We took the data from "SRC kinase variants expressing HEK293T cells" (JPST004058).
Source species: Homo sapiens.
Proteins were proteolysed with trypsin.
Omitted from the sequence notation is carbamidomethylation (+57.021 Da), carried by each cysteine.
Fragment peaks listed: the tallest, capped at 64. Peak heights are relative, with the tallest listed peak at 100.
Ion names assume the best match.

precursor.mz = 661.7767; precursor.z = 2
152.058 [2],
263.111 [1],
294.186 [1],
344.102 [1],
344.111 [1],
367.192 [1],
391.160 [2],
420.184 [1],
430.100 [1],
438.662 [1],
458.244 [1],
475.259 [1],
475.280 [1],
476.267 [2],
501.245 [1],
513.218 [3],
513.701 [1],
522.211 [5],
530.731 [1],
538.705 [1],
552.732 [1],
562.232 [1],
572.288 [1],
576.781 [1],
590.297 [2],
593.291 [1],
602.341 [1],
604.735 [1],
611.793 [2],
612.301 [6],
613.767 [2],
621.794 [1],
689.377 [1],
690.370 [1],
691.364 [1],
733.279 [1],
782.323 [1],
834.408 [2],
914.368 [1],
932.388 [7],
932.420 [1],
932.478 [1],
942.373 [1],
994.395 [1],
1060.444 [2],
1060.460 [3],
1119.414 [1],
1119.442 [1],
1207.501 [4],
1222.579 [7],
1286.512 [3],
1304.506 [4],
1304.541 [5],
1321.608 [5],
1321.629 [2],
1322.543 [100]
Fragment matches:
475.259 → y4
590.297 → y5 +D
932.388 → y7 +Y[Phospho]V
1060.444 → y8 +Q
530.731 → y8++
1207.501 → y9 +F
391.160 → b3 +DFQ
1119.414 → b8
458.244 → y4-NH3
572.288 → y5-H2O
914.368 → y7-H2O
522.211 → y8-NH3++
1322.543 → precursor
Candidate sequences:
1) DFQY[Phospho]VDRDGK (prob. 90%)
Molecular formula: C54H80N15O22P
Monoisotopic mass: 1321.5340 Da
Intensity explained: 61%
Bonds covered: 6 of 9
Protein: Epsin-1 (EPN1, Q9Y6I3)
Position in protein: 108-117
Neutral mass: 1321.539 Da
Residues whose order the peaks leave open: Y4-V5, R7-D8, G9-K10